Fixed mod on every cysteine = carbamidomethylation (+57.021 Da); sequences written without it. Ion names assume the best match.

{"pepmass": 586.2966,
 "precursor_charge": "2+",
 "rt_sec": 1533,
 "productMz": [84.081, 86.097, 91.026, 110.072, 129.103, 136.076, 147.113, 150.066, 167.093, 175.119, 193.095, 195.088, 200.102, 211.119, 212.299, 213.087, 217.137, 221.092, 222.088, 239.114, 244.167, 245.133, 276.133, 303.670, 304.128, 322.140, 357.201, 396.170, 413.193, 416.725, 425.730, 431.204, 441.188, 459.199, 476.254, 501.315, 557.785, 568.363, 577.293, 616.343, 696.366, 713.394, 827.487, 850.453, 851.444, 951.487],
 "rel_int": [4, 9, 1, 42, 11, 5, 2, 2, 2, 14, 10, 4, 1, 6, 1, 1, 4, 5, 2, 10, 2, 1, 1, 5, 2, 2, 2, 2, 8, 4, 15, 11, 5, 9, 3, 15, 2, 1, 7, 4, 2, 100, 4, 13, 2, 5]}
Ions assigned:
imm(L/I)	86.097
imm(H)	110.072
imm(Y)	136.076
y1	175.119
a2	193.095
int. TH-CO	211.119
int. PD	213.087
b2	221.092
int. TH	239.114
b3-H2O	304.128
b3	322.140
y6 2+	357.201
y7-H2O 2+	416.725
y7 2+	425.730
a4	431.204
b4-H2O	441.188
b4	459.199
y8 2+	476.254
y4	501.315
y9 2+	557.785
parent-H2O 2+	577.293
y5	616.343
y6-NH3	696.366
y6	713.394
y7	850.453
Best hit: GYTHPDNVLR (prob. 99%)
Modifications: none; Matched intensity: 82%; Cleavages seen: 7 of 9; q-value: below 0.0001

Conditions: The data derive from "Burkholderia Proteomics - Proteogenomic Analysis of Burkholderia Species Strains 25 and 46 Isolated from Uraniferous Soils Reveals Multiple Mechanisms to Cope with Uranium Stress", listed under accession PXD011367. Source organism: Burkholderia sp. H5.7(2011). Conditions of this sample: strain: SRS-46; genome: SAMN08567954; material: cells; treatment: uranyl nitrate; dose: 1000 µM uranium; time: 1 day; medium: 4 M medium with 0.04% yeast extract. Enzyme used for proteolysis: trypsin. Spectra were acquired on Q Exactive.